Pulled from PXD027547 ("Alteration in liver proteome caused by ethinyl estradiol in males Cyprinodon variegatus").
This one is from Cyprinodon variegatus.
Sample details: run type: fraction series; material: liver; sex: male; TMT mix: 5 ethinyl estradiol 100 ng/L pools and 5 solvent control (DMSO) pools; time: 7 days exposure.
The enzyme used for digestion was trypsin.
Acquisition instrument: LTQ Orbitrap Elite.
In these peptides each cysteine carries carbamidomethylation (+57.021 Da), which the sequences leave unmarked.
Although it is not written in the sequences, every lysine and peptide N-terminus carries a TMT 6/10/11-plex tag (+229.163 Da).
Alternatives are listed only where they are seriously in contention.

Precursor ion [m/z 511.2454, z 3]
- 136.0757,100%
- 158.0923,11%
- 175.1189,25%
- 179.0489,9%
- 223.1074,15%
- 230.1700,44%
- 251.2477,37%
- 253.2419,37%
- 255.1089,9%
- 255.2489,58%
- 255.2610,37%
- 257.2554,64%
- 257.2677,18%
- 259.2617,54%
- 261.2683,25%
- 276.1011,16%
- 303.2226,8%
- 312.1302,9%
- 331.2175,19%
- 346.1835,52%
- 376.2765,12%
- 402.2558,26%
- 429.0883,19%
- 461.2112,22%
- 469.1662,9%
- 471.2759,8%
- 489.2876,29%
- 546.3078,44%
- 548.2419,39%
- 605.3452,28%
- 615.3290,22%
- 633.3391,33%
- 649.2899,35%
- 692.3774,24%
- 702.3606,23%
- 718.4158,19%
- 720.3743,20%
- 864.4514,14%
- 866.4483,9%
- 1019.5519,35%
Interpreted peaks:
  175.1189 y1
  346.1835 y3
  461.2112 y4
  548.2419 y5
  649.2899 y6
  331.2175 b1
  402.2558 b2
  489.2876 b3
  546.3078 b4
  633.3391 b5
  720.3743 b6
  158.0923 y1-NH3
  471.2759 b3-H2O
  615.3290 b5-H2O
  702.3606 b6-H2O
  303.2226 a1
  605.3452 a5
  692.3774 a6
  136.0757 immonium Y
  230.1700 intact tag
Interpretation: TASGSSYTSDGNR
Confidence in the match: secure, 99%
Formula: C58[13C]4H99N18[15N]O26
Calculated mass: 1530.7113 Da
Explained intensity: 55%
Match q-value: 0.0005
Observed mass: 1530.714 Da